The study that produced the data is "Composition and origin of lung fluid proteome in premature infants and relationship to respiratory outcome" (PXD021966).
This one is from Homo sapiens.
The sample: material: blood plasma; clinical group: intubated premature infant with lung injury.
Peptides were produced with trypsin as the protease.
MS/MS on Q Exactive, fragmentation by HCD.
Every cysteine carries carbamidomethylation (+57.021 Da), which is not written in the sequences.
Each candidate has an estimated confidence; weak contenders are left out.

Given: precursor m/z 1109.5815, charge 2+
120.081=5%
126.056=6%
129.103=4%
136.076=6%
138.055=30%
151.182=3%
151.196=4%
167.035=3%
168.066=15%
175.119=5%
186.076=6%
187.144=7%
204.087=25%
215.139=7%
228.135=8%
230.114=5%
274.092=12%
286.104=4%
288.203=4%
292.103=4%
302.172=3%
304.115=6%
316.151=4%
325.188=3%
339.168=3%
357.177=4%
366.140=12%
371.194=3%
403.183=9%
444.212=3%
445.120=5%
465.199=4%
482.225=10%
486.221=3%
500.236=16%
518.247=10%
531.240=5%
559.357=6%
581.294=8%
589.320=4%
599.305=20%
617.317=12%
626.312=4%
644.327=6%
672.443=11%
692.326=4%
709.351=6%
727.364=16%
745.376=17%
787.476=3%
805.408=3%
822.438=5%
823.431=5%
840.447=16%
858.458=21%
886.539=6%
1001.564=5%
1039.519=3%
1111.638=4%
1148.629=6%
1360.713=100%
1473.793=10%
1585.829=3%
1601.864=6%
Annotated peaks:
* 120.081 = imm. F
* 175.119 = y1
* 187.144 = a2
* 215.139 = b2
* 228.135 = int(VQ)
* 286.104 = int(SSE-H2O)
* 288.203 = y2
* 302.172 = b3
* 304.115 = int(SSE)
* 316.151 = int(SEV)
* 339.168 = int(EVQ-H2O)
* 357.177 = int(EVQ)
* 371.194 = b4-H2O
* 403.183 = int(SSEV)
* 444.212 = int(SEVQ)
* 500.236 = b5-H2O
* 518.247 = b5
* 559.357 = y5
* 589.320 = a6
* 599.305 = b6-H2O
* 617.317 = b6
* 672.443 = y6
* 727.364 = b7-H2O
* 745.376 = b7
* 787.476 = y7
* 840.447 = b8-H2O
* 858.458 = b8
* 886.539 = y8
* 1001.564 = y9
* 1148.629 = y10
* 1360.713 = y12
* 1473.793 = y13
* 1601.864 = y14
Best hit: TLSSEVQIPDFDVDLGTILR [firm, 99%]
Elemental formula: C98H160N24O34
Precursor mass error: -2.0 ppm
Share of listed intensity explained: 62%
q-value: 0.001
Species: Homo sapiens
Neutral mass: 2217.148 Da
Termini: one end was not made by the enzyme
Order taken from the database: T1-L2, S4-E5, P9-D10, G16-I18